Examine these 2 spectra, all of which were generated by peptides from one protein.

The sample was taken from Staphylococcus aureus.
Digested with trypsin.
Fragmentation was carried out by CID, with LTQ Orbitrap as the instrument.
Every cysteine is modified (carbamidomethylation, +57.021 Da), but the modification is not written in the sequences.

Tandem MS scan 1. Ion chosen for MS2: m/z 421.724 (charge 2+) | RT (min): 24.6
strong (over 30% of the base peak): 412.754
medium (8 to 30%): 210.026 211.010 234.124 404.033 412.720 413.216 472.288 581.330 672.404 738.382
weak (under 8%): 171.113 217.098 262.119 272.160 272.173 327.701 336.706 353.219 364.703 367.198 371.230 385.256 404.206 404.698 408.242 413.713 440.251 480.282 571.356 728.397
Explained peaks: y3 at 367.198, y4 at 480.282, y5 at 581.330, y6 at 728.397, y6²⁺ at 364.703, b2 at 262.119, a2 at 234.124, p-H2O²⁺ at 412.720, internal-TLG at 272.160
Sequence: NFTLGYK [99%]

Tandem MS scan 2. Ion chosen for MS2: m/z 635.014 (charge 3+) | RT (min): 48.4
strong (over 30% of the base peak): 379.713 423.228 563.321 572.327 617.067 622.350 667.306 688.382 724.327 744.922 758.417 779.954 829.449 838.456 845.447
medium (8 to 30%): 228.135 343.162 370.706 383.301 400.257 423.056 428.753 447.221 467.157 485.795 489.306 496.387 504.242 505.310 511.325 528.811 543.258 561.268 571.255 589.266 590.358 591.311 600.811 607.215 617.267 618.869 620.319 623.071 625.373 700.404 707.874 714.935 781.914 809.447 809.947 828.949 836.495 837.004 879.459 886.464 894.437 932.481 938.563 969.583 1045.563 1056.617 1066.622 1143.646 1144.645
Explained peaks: y4 at 447.221, y5 at 504.242, y6 at 667.306, y7 at 724.327, y9 at 894.437, y17²⁺ at 781.914, y18²⁺ at 838.456, b2 at 228.135, b5 at 511.325, b10 at 938.563, b12 at 1066.622, y18-H2O²⁺ at 829.449
Sequence: NIIAVASGIVAGIGYGDNAK [99%]

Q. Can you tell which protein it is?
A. Glycerol-3-phosphate dehydrogenase [NAD(P)+] (gpsA, P64190).

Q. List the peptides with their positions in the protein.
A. NIIAVASGIVAGIGYGDNAK (193-212), NFTLGYK (257-263).

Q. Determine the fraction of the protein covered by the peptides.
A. They cover 27 of 332 residues (8%).